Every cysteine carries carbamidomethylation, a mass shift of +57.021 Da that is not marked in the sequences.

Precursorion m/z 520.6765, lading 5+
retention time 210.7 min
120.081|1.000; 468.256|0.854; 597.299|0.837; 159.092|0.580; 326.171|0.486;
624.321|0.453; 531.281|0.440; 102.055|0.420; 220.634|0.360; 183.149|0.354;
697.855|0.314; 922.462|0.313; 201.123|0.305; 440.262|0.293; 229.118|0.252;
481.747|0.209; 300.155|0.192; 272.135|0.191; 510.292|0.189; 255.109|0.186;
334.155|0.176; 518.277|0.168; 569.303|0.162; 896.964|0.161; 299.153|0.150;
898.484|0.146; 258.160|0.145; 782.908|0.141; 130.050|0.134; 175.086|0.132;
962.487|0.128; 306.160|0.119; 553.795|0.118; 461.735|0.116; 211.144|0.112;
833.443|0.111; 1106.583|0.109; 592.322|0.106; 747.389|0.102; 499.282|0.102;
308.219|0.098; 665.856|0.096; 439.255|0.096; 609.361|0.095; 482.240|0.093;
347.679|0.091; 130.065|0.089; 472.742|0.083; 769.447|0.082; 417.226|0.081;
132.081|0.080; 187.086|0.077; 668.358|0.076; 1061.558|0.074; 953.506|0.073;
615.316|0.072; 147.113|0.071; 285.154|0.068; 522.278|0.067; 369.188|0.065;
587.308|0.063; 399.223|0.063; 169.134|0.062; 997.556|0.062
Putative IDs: {"DRPVEPLDLAVFWVEFVM[Oxidation]RHK": "very high"}
Modified residues: oxidation on M18
Formula: C121H183N31O31S
Intensity explained: 89%
Order not shown by the fragments: D1-R2, F16-V17, M18-H20
Ion assignments:
imm(E): 102.055
imm(F): 120.081
y1+: 147.113
imm(W): 159.092
internal PL-CO: 183.149
internal VE-CO: 201.123
internal PL: 211.144
internal VE: 229.118
b2-NH3+: 255.109
b2+: 272.135
b5++: 299.153
internal DLA: 300.155
internal FW-CO: 306.160
internal PVE: 326.171
internal FW: 334.155
b6++: 347.679
b3+: 369.188
internal DLAV: 399.223
y6++: 417.226
internal VEPL: 439.255
a4+: 440.262
b8++: 461.735
b4+: 468.256
y7-H2O++: 472.742
y7++: 481.747
y8-CH4SO++: 499.282
internal PLDLA: 510.292
b9++: 518.277
y12+++: 522.278
y8++: 531.281
b10++: 553.795
a5+: 569.303
y4+: 587.308
y9-CH4SO++: 592.322
b5+: 597.299
internal PLDLAV: 609.361
y9-H2O++: 615.316
y9++: 624.321
y10-CH4SO++: 665.856
y16+++: 668.358
y10++: 697.855
y11++: 747.389
y6-CH4SO+: 769.447
y12++: 782.908
y6+: 833.443
y14++: 896.964
y7-CH4SO+: 898.484
b8+: 922.462
y15++: 953.506
y7+: 962.487
y8-CH4SO+: 997.556
y8+: 1061.558
b10+: 1106.583

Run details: The analysed material came from Homo sapiens. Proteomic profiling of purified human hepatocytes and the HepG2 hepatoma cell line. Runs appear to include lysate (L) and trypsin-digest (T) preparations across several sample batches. Proteins were cut into peptides with trypsin. Fragmented using HCD.